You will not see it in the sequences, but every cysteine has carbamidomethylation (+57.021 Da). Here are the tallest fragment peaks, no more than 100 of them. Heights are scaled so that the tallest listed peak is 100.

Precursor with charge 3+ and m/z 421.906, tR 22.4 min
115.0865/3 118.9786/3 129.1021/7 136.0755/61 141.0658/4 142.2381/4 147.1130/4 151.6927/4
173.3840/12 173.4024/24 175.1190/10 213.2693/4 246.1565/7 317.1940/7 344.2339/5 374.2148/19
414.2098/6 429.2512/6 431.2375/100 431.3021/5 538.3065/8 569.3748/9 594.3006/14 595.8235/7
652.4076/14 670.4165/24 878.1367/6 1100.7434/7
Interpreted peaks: y1 +R 175.1190; y2 +A 246.1565; y3 +A 317.1940; y4 +G 374.2148; y5 +G 431.2375; y6 +Y 594.3006; b6 670.4165; y5-NH3 414.2098; b6-H2O 652.4076; Imm-Y 136.0755
Best hit: KIIVDTYGGAAR (99%)
Modifications: none
Molecular formula: C56H94N16O17
Intensity explained: 68%
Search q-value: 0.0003
From protein: S-adenosylmethionine synthase (metK, A0A0D8FST6)
Species: Ferrimicrobium acidiphilum
Neutral mass: 1262.696 Da

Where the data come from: Sample from Ferrimicrobium acidiphilum DSM 19497. Recorded for this sample: run type: fraction series; strain: DSM 19497; material: cells; fraction: basic reverse phase fraction 07. The digesting enzyme was trypsin. Recorded with HCD fragmentation (instrument: Orbitrap Fusion).